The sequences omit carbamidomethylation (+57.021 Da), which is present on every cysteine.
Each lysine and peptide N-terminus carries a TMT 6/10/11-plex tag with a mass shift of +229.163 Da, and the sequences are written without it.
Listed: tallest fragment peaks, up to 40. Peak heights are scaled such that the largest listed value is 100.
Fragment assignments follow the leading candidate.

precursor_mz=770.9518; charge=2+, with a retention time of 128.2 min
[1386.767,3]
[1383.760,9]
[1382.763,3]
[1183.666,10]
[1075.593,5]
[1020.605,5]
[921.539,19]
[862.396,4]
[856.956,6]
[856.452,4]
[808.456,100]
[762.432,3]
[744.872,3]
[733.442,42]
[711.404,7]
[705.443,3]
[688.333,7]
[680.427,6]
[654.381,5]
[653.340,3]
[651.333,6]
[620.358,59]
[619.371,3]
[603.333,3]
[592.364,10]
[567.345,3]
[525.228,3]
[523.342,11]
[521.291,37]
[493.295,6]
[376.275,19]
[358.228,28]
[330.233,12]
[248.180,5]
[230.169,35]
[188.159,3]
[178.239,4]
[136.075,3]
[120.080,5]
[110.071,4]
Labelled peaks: imm F at 120.080, imm Y at 136.075, whole tag at 230.169, a1 at 330.233, b1 at 358.228, y1 at 376.275, a2 at 493.295, b2 at 521.291, y2 at 523.342, a3 at 592.364, b3-NH3 at 603.333, b3 at 620.358, y3 at 654.381, a4 at 705.443, y4 at 711.404, b4 at 733.442, precursor-NH3++ at 762.432, y5 at 808.456, y6 at 921.539, y7 at 1020.605, y8 at 1183.666
ID: QYVIPGMFK (high, 99%)
PTMs: only the fixed ones
Formula: C68[13C]8H119N13[15N]2O16S
Error: +0.1 ppm
Share of listed intensity explained: 83%
Bonds covered: 8 of 8
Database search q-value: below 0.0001
Neutral mass: 1539.889 Da

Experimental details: Sample organism: Felis catus. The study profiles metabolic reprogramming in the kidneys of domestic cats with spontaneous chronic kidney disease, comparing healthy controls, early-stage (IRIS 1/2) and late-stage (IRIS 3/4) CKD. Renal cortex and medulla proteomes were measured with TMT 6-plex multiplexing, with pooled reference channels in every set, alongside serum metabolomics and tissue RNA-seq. The sample: material: kidney cortex. Enzymatic digestion was performed using trypsin. Recorded on Orbitrap Fusion Lumos.